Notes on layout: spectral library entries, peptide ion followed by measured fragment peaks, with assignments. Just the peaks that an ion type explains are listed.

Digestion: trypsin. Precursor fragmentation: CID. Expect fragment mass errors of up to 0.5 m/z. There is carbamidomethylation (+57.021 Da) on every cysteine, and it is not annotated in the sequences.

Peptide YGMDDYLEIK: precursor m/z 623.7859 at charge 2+
260.11  149 y2
389.20  212 y3
467.16  134 b4
513.81  155 y8(2+)
542.21  222 y9(2+)
564.12  388 b5-18
582.24  422 b5
583.23  144 b5+i
614.52  1000 precursor-18(2+)
665.30  374 y5
780.41  450 y6
895.40  901 y7
896.41  135 y7+i
987.46  264 b8
1026.42  507 y8
1027.50  168 y8+i
1083.40  417 y9
1084.44  338 y9+i
Assignment confidence: 99%

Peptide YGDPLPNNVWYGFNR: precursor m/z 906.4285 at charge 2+
493.15  89 y4
546.23  203 b5
633.88  128 y10(2+)
656.26  112 y5
739.01  478 y12(2+)
796.50  129 y13(2+)
842.40  300 y6
843.44  126 y6+i
871.42  1000 b8
941.52  99 y7
970.43  134 b9
1156.46  84 b10
1266.59  765 y10
1267.61  285 y10+i
Assignment confidence: 99%

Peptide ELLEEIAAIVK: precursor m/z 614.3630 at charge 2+
243.06  268 b2
246.13  286 y2
338.10  223 b3-18
341.19  125 y3-18
359.19  184 y3
430.31  539 y4
467.21  188 b4-18
501.31  709 y5
502.33  167 y5+i
596.22  808 b5-18
605.04  1000 precursor-18(2+)
709.28  298 b6-18
710.34  130 b6-18+i
727.36  178 b6
743.40  921 y7
744.42  226 y7+i
798.32  195 b7
851.46  245 b8-18
852.42  109 b8-18+i
872.46  740 y8
873.44  339 y8+i
964.45  339 b9-18
965.50  137 b9-18+i
982.54  214 b9
985.52  360 y9
986.51  160 y9+i
1063.58  278 b10-18
1064.61  141 b10-18+i
1081.53  152 b10
Assignment confidence: 99%

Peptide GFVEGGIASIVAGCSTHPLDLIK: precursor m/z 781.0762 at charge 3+
656.55  186 y12(2+)
698.49  84 y6
713.14  685 y21(3+)
762.52  333 y14(2+)
841.56  588 y16(2+)
898.23  132 y17(2+)
926.58  291 y18(2+)
955.18  823 y19(2+)
1019.79  1000 y20(2+)
1069.23  324 y21(2+)
Assignment confidence: 99%

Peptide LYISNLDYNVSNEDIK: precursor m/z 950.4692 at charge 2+
618.29  102 y5
687.36  153 b6-17 or y6-18
704.43  199 b6
705.33  861 y6
706.37  199 y6+i
802.47  113 b7-17
804.43  174 y7
812.51  438 y14(2+)
819.46  273 b7
918.39  479 y8
919.40  298 y8+i
982.45  134 b8
1081.47  431 y9
1082.45  122 y9+i
1178.52  181 b10-17 or y10-18
1195.50  462 b10
1196.48  1000 y10
1197.48  303 y10+i
1309.63  185 y11
1396.57  103 b12
1423.63  179 y12
1510.73  366 y13
1511.64  110 y13+i
1640.81  98 b14
Assignment confidence: 99%